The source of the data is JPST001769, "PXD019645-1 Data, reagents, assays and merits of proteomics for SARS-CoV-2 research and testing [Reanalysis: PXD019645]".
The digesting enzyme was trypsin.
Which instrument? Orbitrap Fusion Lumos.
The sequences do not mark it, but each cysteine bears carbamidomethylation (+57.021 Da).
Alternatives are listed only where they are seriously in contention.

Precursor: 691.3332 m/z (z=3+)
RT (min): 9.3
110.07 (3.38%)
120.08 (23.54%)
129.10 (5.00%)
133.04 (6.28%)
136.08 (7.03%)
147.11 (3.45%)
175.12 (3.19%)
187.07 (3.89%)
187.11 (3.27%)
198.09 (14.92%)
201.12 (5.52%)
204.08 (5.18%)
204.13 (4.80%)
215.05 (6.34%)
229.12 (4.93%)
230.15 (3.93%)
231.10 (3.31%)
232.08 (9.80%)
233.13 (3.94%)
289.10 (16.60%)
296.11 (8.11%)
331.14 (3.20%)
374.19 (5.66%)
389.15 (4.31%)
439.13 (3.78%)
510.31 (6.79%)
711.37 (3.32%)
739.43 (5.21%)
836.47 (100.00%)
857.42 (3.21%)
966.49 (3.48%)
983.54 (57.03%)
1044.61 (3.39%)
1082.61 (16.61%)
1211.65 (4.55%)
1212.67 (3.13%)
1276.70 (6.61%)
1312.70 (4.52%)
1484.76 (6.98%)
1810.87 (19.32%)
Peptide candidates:
1. ACGLGEGDTEVFPTQHVVR (confidence 99%)
Modifications: only the fixed ones; Molecular formula: C88H138N26O30S; Theoretical neutral mass: 2070.9793 Da; Mass error: -0.7 ppm; Explained intensity: 71%; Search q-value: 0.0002; Residues the ladder does not order: A1-C2, L4-E6, G7-D8, T14-Q15, H16-V18
Ions assigned: 110.07: immonium H; 120.08: immonium F; 133.04: immonium C(cam); 175.12: y1; 187.07: internal GE; 201.12: internal EV-CO; 204.08: a2; 229.12: internal EV; 231.10: internal TE; 232.08: b2; 289.10: b3; 331.14: internal CGL; 510.31: y4; 739.43: y6; 836.47: y7; 983.54: y8; 1082.61: y9; 1211.65: y10; 1312.70: y11; 1484.76: y13